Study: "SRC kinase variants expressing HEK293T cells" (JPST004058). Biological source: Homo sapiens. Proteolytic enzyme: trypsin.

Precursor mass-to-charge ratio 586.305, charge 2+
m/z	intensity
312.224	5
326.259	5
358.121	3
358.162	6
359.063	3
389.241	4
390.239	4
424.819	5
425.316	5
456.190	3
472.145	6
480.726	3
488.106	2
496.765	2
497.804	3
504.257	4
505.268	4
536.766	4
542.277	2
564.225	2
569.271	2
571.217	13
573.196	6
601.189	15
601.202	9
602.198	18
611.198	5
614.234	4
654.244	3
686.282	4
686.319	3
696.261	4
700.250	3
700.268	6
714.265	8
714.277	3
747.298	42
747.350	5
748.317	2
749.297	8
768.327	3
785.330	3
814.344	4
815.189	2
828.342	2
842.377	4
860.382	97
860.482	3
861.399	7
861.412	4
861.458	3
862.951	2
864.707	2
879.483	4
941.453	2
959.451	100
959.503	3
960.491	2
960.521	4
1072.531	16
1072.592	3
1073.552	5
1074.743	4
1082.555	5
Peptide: VLVLY(ph)DEIK, 0.50; else VLVLY(ph)DELK, 0.50
These differ only by I and L, which have the same mass.
Neutral mass: 1170.595 Da
Identified fragments, assuming the first: 389.241 y3 | 504.257 y4 | 747.298 y5 | 860.382 y6 | 959.451 y7 | 1072.531 y8 | 536.766 y8^2+ | 312.224 b3 | 425.316 b4 | 842.377 y6-H2O | 941.453 y7-H2O | 358.162 int(DEI) | 359.063 int(Y(ph)D) | 456.190 int(VLY(ph)) | 488.106 int(Y(ph)DE) | 569.271 int(LVLY(ph)) | 571.217 int(VLY(ph)D) | 601.189 int(LY(ph)DE)